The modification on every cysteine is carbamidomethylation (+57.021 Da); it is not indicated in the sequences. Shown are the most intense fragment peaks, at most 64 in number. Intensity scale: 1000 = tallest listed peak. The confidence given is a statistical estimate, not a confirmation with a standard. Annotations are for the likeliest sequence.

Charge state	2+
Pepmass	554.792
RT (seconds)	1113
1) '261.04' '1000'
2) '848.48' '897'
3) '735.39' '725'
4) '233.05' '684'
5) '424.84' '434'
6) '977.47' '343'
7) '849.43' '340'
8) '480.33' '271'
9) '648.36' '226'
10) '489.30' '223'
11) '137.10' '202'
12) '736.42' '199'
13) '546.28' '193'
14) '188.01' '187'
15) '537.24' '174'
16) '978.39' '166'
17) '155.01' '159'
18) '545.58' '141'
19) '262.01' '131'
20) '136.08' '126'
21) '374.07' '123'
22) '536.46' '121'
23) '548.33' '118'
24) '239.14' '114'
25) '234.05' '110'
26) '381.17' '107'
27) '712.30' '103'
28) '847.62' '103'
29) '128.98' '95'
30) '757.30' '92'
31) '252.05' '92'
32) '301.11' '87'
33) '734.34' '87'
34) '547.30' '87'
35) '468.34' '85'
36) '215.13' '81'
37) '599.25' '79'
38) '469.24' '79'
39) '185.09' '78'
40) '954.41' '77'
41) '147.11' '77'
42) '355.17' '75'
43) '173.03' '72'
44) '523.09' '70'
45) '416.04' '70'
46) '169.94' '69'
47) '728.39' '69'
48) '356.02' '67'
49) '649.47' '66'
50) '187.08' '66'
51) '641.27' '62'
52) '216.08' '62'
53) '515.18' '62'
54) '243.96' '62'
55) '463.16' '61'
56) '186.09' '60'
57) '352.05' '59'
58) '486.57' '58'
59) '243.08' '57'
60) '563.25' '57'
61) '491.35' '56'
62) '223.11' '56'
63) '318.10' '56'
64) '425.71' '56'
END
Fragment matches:
y1 +K(+8.01)	155.01
y3 +PE	381.17
y4 +R(+10.01)	547.30
y5 +T	648.36
y6 +S	735.39
y7 +L	848.48
y7^2	424.84
y8 +E	977.47
y8^2	489.30
b2 +ME	261.04
b3 +L	374.07
b6 +STR(+10.01)	728.39
b8 +PE	954.41
y1-18	137.10
y8-18^2	480.33
b2-18	243.08
a2	233.05
p-18^2	545.58
y5 13C	649.47
y6 13C	736.42
y7 13C	849.43
y8 13C	978.39
Candidates, best first:
1) MELSTR(+10.01)PEK(+8.01) (confidence 99%)
PTMs: a heavy SILAC label on R6 and a heavy SILAC label on K9 | Formula: C33[13C]12H79N7[15N]6O16S | Share of listed intensity explained: 64% | Bond coverage: 7 of 8 | Protein match: Threonine--tRNA ligase, cytoplasmic (THS1, P04801) | Species: Saccharomyces cerevisiae | Order not fixed by the main ion series: P7-E8

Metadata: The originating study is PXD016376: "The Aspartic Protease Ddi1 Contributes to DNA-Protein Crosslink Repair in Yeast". Material from Saccharomyces cerevisiae was analysed. Sample conditions: material: chromatin fraction. Proteolysis was carried out with trypsin. Spectra were recorded on Orbitrap Fusion using HCD fragmentation. Low-resolution MS/MS; allow 0.5 m/z on fragment masses.